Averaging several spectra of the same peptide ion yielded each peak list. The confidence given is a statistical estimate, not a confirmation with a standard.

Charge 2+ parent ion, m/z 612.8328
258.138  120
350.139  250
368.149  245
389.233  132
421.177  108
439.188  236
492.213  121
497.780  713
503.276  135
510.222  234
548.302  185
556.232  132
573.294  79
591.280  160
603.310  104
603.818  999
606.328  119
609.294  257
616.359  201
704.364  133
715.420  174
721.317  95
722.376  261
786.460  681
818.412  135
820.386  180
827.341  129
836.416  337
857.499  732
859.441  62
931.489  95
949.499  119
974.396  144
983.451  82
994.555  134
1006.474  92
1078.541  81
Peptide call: ETHAAVLNLEK
Probability correct: 0.99
Elemental formula: C53H89N15O18
Theoretical neutral mass: 1223.6510 Da
Explained intensity: 85%
Residues whose order the peaks leave open: none
Identified fragments:
m/z 389.233: y3
m/z 503.276: y4
m/z 616.359: y5
m/z 715.420: y6
m/z 786.460: y7
m/z 857.499: y8
m/z 994.555: y9
m/z 497.780: y9 2+
m/z 548.302: y10 2+
m/z 368.149: b3
m/z 439.188: b4
m/z 510.222: b5
m/z 609.294: b6
m/z 722.376: b7
m/z 836.416: b8
m/z 949.499: b9
m/z 1078.541: b10
m/z 258.138: y2-H2O
m/z 350.139: b3-H2O
m/z 421.177: b4-H2O
m/z 492.213: b5-H2O
m/z 591.280: b6-H2O
m/z 704.364: b7-H2O
m/z 818.412: b8-H2O
m/z 931.489: b9-H2O
m/z 603.818: prec-H2O 2+

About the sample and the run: This sample is of Zea mays origin. Fragmentation technique: CID.